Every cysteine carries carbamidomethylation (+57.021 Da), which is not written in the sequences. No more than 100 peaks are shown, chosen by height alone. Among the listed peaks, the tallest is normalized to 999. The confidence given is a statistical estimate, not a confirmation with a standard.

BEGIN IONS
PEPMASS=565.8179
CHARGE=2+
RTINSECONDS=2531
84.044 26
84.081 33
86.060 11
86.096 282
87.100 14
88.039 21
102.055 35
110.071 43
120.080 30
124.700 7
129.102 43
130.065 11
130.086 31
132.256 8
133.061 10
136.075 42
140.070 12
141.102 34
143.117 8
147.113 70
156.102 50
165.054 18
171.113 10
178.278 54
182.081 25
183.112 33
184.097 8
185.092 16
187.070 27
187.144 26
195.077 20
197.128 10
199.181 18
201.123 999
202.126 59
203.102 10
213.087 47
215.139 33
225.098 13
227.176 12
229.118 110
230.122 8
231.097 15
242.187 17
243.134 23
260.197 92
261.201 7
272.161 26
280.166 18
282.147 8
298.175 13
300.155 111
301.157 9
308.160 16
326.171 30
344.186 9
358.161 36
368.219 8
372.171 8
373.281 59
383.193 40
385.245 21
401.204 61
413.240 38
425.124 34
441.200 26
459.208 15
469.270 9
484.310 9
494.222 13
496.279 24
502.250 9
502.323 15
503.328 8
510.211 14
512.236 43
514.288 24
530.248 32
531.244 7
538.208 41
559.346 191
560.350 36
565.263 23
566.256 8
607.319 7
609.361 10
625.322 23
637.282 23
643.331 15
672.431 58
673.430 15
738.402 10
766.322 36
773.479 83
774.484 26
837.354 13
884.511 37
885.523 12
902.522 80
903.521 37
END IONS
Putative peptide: DIETIGEILK
Confidence in the match: 0.99
Modified residues: none
Precursor error: -1.6 ppm
Matched intensity: 75%
Cleavages seen: 8 of 9
Precursor neutral mass: 1129.621 Da
Peptide ends: one end was not made by the enzyme
Order taken from the database: D1-I2
Assignments: imm. E-H2O (84.044) | imm. K-NH3 (84.081) | imm. L/I (86.096) | imm. L/I iso1 (87.100) | a1+ (88.039) | imm. E (102.055) | y1-H2O+ (129.102) | y1-NH3+ (130.086) | int(IG-CO) (143.117) | y1+ (147.113) | int(IG) (171.113) | int(GE) (187.070) | int(TI-CO) (187.144) | int(TI-H2O) (197.128) | int(IL-CO) (199.181) | a2+ (201.123) | a2+ iso1 (202.126) | int(ET-CO) (203.102) | int(ET-H2O) (213.087) | int(TI) (215.139) | int(IL) (227.176) | b2+ (229.118) | b2+ iso1 (230.122) | int(ET) (231.097) | y2-H2O+ (242.187) | int(IE) (243.134) | y2+ (260.197) | y2+ iso1 (261.201) | int(TIG) (272.161) | int(IGE-H2O) (282.147) | int(IGE) (300.155) | int(IGE) iso1 (301.157) | b3+ (358.161) | y3+ (373.281) | int(ETIG) (401.204) | int(IGEI) (413.240) | b4-H2O+ (441.200) | b4+ (459.208) | y4-H2O+ (484.310) | y4+ (502.323) | y4+ iso1 (503.328) | y5+ (559.346) | y5+ iso1 (560.350) | y6+ (672.431) | y6+ iso1 (673.430) | y7+ (773.479) | y7+ iso1 (774.484) | y8-H2O+ (884.511) | y8+ (902.522) | y8+ iso1 (903.521)

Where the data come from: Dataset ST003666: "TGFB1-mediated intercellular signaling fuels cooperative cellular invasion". Material from Homo sapiens was analysed. The proteins were cleaved with trypsin. Spectra from Thermo Orbitrap Fusion Lumos Tribrid, fragmentation method HCD.